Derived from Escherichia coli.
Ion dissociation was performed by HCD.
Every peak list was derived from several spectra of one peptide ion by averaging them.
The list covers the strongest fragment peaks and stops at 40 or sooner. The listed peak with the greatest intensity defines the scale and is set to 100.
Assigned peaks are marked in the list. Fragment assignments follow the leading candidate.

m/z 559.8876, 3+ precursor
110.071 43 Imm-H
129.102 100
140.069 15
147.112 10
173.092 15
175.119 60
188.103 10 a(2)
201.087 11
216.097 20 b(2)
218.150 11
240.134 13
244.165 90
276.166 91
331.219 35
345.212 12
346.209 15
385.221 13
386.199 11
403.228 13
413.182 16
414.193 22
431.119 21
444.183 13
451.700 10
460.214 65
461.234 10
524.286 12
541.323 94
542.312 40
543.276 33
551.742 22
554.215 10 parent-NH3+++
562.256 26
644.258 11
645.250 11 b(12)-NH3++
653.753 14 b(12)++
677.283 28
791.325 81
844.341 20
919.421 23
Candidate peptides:
1) NTKNDHHDGGDDHES, probability 0.60